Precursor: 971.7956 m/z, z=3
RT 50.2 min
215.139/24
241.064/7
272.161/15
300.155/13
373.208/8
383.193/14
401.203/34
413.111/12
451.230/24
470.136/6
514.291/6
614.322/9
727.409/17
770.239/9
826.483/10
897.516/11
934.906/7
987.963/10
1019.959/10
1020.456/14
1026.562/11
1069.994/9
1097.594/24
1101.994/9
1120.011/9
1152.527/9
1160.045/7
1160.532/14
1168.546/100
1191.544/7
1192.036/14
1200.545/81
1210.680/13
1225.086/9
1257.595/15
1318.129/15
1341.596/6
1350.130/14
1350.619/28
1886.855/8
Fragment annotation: [(1168.546, "y20-CH4SO^2"), (1200.545, "y20^2"), (401.203, "b4"), (451.230, "y3"), (215.139, "b2"), (272.161, "b3"), (1020.456, "y17^2 isotope"), (1350.130, "y23^2"), (383.193, "b4-H2O"), (1192.036, "y20-NH3^2"), (300.155, "int LGE"), (1019.959, "y17^2"), (987.963, "y17-CH4SO^2"), (373.208, "a4"), (1191.544, "y20-H2O^2"), (934.906, "y15^2"), (1341.596, "y23-NH3^2"), (514.291, "b5")]
Peptide call: TLGEIPTYGLAGNREEQEELM(ox)DFER
Certainty: very likely, 90%
Also possible: none
Modifications: oxidation on M21
Formula: C124H193N33O46S
Mass error: +5.2 ppm
Explained intensity: 61%
Bond coverage: 7 of 24
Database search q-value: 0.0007
From protein: U4/U6.U5 tri-snRNP-associated protein 1 (SART1, O43290)
Location: 562-586
Taxon: Homo sapiens
Neutral mass: 2912.365 Da
Order not fixed by the main ion series: T1-L2, P6-Y8, G9-L10, A11-D22, F23-R25

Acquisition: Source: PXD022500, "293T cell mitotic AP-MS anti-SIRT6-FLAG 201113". The sample originates from Homo sapiens. The sample: strain: HEK293T; material: cells; treatment: paclitaxel (mitotic arrest); time: mitosis; medium: DMEM with 10% fetal bovine serum; extract: anti-FLAG immunoprecipitation, in-gel digest. For digestion, trypsin was used. Mass spectrometer: Q Exactive HF. Fragmentation method: HCD.